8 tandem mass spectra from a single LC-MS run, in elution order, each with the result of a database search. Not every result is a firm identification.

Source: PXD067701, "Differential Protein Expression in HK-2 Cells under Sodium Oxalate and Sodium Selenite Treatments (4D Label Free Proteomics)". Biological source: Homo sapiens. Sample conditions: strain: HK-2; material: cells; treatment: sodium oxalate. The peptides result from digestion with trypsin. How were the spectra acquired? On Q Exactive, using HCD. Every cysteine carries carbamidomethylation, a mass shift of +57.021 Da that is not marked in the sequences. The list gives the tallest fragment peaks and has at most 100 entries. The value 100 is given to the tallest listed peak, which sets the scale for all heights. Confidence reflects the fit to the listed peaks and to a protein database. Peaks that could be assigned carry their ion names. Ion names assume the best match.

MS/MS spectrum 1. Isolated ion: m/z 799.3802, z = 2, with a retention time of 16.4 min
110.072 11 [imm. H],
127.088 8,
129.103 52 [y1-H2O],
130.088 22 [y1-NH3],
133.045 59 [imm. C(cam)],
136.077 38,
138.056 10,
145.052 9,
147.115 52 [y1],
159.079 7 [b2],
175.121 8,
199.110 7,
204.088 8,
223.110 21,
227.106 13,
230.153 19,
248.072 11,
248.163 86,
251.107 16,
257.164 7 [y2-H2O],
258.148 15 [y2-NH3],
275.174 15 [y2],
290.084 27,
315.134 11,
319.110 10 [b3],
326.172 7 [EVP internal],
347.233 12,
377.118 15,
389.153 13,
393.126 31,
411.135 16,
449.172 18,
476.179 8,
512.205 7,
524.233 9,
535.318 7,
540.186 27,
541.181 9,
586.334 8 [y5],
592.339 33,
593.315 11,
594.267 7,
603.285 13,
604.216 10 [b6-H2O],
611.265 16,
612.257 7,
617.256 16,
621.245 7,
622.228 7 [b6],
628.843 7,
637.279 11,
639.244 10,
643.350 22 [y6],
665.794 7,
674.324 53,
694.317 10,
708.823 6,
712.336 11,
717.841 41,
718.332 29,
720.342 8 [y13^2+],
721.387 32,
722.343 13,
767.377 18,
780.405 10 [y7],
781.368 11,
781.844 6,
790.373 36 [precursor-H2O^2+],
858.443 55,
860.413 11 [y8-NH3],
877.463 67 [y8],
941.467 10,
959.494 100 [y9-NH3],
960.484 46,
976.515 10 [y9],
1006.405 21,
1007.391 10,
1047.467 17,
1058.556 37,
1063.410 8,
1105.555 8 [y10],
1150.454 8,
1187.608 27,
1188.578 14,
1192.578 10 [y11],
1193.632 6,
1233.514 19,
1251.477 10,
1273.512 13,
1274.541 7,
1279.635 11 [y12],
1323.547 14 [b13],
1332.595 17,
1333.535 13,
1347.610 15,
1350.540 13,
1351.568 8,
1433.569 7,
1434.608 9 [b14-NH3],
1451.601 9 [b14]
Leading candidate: SACSSEVPHGPVDQK (near certain, 99%)
Precursor mass error: +16.0 ppm; Termini: one end was not made by the enzyme

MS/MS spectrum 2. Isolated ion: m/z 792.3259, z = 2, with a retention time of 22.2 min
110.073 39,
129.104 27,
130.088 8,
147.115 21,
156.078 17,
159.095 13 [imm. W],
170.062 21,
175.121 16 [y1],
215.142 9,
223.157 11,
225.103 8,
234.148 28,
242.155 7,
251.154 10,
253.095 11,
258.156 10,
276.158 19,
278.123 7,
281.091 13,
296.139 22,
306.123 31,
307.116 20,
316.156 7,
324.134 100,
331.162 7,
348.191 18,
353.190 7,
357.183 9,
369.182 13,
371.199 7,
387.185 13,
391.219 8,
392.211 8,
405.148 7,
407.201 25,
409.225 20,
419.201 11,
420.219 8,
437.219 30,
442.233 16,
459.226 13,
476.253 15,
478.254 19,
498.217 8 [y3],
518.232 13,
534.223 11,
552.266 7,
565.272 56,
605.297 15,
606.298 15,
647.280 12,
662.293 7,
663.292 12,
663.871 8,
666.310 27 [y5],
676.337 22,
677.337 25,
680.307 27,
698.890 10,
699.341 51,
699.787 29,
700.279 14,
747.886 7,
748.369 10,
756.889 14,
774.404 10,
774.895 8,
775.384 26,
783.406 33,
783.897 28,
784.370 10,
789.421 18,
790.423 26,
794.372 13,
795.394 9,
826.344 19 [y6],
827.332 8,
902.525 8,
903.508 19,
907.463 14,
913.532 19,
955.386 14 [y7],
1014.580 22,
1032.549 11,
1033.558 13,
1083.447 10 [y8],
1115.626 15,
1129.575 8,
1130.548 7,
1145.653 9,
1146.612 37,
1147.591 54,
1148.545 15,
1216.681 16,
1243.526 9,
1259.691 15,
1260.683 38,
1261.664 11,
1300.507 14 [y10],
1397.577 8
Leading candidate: WPGCQECPACYR (very likely, 90%)
Precursor mass error: +16.2 ppm; Termini: one end was not made by the enzyme

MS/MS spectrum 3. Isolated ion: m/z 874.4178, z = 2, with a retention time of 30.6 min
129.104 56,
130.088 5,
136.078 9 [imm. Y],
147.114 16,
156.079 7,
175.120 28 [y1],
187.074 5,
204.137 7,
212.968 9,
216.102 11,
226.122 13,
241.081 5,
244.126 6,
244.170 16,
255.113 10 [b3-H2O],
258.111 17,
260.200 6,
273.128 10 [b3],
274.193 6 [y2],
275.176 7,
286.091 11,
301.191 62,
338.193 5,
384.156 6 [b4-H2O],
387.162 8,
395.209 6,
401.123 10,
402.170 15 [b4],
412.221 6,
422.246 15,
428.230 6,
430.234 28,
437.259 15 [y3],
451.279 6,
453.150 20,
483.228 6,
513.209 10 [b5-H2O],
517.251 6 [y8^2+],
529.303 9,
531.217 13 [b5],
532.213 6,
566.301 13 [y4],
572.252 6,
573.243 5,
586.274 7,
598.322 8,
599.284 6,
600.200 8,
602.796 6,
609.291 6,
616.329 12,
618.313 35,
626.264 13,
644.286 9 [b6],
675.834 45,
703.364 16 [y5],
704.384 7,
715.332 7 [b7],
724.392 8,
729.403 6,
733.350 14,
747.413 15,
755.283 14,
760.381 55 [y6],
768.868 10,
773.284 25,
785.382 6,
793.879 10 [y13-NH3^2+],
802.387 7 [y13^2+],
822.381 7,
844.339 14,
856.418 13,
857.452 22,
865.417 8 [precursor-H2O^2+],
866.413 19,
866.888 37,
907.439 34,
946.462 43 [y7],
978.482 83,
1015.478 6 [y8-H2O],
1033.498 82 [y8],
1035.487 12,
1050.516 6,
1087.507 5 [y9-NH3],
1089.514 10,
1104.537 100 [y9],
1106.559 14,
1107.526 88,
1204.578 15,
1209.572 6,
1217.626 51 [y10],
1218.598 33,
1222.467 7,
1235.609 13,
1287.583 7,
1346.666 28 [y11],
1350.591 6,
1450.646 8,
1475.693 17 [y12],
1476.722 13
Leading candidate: GSQEELASWGHEYVR (near certain, 99%)
Precursor mass error: +14.2 ppm; Termini: one end was not made by the enzyme

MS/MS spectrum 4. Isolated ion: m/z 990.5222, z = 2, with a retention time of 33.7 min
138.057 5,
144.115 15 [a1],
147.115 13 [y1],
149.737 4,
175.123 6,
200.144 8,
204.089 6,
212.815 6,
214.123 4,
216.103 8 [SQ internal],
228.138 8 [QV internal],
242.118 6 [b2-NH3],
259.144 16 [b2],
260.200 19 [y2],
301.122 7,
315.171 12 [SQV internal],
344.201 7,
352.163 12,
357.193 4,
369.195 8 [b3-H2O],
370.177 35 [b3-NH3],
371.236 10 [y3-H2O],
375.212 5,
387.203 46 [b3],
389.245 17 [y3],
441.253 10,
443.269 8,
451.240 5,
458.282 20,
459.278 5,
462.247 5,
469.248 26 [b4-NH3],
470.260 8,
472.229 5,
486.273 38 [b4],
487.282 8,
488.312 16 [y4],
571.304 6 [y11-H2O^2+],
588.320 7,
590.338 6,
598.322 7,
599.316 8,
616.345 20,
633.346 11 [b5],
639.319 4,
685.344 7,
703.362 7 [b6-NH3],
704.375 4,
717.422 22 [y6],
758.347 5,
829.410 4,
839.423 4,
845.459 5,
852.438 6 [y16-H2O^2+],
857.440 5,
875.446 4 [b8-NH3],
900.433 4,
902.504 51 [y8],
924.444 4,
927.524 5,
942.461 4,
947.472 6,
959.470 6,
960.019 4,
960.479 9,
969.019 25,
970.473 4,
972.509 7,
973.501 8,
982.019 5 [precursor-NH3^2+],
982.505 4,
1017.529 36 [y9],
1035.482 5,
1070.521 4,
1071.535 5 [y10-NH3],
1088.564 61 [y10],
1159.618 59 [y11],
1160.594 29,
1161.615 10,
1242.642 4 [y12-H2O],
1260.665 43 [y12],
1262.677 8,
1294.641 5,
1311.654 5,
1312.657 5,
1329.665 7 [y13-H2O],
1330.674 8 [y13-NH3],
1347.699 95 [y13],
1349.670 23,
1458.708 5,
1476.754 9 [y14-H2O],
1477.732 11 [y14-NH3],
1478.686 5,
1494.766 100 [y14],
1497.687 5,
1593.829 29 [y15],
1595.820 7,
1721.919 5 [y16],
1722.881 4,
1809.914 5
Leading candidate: K[Carbamyl]SQVFSTAADGQTQVEIK (very likely, 90%)
Precursor mass error: +17.1 ppm

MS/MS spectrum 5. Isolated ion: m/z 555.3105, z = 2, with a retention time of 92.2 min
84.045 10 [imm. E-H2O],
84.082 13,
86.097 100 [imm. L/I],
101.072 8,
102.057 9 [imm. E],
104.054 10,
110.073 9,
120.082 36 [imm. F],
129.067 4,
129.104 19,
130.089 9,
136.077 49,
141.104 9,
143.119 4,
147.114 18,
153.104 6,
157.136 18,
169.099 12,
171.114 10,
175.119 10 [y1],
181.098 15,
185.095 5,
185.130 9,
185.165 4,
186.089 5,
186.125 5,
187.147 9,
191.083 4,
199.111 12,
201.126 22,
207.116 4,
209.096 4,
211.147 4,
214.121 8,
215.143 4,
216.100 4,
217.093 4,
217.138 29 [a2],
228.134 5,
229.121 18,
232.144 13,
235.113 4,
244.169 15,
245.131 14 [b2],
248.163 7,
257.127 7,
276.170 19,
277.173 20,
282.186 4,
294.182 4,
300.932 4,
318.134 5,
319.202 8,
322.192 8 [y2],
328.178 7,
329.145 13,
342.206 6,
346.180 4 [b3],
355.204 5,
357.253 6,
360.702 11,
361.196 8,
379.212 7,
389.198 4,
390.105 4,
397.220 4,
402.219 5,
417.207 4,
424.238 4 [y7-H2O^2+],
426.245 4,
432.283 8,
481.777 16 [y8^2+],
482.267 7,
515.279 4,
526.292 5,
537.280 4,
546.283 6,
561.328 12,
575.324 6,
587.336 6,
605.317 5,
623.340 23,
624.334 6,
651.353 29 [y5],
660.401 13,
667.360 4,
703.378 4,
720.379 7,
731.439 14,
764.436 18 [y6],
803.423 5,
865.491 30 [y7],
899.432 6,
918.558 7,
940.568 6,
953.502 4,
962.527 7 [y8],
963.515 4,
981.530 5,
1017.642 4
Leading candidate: FPTISLEFR (near certain, 99%)
Precursor mass error: +13.3 ppm; Termini: one end was not made by the enzyme

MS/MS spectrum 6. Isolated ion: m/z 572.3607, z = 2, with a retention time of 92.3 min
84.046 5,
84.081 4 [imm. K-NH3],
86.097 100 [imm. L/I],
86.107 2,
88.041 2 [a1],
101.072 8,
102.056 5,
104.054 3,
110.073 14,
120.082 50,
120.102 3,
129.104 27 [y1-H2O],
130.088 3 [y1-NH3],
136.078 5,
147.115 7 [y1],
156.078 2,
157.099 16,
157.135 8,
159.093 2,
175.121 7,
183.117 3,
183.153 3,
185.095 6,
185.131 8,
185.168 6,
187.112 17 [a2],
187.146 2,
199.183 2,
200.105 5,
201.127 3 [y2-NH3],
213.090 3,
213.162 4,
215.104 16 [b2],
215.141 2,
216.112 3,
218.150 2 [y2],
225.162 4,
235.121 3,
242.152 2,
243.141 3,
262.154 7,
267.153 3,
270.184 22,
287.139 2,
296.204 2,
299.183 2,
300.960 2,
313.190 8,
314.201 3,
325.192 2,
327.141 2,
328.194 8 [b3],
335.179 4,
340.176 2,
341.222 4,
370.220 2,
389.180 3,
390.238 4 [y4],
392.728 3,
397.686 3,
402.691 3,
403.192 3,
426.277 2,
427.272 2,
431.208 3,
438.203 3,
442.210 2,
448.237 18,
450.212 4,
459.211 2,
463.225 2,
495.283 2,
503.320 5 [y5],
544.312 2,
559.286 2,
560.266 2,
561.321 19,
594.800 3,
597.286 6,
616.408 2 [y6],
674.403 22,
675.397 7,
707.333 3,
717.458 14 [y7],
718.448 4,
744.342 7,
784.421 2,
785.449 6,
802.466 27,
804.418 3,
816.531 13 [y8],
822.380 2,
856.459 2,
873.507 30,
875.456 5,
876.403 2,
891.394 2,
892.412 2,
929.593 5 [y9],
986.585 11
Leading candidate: DVIVTIITAAK (near certain, 98%)
Precursor mass error: +13.8 ppm; Termini: one end was not made by the enzyme

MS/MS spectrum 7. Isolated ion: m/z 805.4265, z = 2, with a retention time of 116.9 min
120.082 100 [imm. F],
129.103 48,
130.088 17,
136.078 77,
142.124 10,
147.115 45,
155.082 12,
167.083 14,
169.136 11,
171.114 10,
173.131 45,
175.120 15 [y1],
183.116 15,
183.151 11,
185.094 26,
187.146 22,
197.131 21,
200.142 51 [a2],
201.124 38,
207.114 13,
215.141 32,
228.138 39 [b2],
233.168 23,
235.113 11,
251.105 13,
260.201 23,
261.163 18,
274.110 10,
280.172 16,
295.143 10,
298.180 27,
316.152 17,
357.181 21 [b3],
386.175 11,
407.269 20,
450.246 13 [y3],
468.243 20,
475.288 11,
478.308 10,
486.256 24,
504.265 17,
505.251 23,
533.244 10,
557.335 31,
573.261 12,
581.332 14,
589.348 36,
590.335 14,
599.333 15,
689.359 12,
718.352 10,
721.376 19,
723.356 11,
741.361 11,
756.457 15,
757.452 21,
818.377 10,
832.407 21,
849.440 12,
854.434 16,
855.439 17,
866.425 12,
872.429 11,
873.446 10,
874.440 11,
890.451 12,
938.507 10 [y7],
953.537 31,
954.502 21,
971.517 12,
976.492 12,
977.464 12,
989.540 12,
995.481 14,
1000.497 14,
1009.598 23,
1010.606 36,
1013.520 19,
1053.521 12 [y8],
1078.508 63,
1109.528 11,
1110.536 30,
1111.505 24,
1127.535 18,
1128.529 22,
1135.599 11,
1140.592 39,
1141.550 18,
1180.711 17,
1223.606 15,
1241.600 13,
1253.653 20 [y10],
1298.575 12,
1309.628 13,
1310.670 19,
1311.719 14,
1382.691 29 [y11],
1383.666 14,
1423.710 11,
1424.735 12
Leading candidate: NIEISDEFLVQFR (toss-up, 50%); another sequence or form (toss-up, 50%)

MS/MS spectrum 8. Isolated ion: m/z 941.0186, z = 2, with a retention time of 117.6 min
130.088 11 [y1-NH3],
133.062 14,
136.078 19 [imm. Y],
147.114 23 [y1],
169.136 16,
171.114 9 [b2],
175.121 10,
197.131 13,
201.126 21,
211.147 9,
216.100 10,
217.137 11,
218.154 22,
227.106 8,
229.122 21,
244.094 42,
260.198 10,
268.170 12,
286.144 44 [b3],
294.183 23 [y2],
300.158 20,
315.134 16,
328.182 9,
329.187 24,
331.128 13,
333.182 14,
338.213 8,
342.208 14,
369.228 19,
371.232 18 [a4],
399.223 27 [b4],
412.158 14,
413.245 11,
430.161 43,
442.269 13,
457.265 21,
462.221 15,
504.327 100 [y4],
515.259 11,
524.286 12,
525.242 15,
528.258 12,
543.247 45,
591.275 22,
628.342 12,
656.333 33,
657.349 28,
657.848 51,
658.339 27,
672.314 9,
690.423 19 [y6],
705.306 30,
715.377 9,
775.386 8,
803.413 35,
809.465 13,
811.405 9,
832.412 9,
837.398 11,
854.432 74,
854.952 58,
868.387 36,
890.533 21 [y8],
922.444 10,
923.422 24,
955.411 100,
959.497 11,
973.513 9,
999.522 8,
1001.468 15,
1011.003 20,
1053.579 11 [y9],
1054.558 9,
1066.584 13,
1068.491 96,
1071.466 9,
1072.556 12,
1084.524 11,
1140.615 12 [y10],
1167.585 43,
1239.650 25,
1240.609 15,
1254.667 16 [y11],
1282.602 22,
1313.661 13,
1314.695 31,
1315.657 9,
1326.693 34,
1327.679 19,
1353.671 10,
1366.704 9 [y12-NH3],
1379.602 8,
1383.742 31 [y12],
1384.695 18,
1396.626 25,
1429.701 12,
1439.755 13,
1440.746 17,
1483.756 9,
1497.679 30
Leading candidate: VADLVENSYSISVPIFK (near certain, 99%)
Precursor mass error: +15.7 ppm; Termini: one end was not made by the enzyme